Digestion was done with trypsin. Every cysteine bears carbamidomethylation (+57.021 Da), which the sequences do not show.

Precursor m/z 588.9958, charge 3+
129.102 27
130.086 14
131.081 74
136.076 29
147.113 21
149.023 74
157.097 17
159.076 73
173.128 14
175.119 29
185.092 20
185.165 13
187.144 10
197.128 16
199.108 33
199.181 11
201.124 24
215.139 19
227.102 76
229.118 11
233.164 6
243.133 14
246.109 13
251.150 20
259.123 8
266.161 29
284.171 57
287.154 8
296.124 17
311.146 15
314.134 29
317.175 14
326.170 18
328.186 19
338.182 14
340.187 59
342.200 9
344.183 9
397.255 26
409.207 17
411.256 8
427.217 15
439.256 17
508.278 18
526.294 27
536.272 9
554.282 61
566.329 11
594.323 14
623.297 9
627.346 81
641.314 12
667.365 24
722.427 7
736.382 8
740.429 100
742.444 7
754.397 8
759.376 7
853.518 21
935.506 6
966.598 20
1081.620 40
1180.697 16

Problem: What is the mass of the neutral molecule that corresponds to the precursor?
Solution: Neutral mass: 1763.966 Da; formula: (m/z − 1.00728) × 3.

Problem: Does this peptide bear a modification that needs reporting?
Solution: Negative.

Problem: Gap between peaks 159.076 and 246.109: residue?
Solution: Gap of 87.033 observed, consistent with residue mass 87.032 for serine (S).

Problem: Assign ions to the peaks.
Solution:
mz,ion
147.11,y1 +K
284.17,y2 +H
397.26,y3 +L
526.29,y4 +E
627.35,y5 +T
740.43,y6 +L
853.52,y7 +I
966.60,y8 +L
1081.62,y9 +D
1180.70,y10 +V
159.08,b2 +SA
246.11,b3 +S
129.10,y1-H2O
130.09,y1-NH3
266.16,y2-H2O
722.43,y6-H2O
131.08,a2
296.12,internal-SPE-H2O
314.13,internal-SPE
326.17,internal-LTE-H2O
328.19,internal-LVD
340.19,internal-PEL
342.20,internal-ELV
344.18,internal-LTE
427.22,internal-SPEL
439.26,internal-PELV
554.28,internal-PELVD
667.37,internal-PELVDL

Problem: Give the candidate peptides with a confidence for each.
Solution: SASPELVDLILTELHK
Certainty: 99%

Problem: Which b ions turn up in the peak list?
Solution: b2 and b3.

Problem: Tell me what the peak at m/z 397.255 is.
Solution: The identity of the m/z 397.255 peak is y3: the last 3 residues (LHK), charge 1+.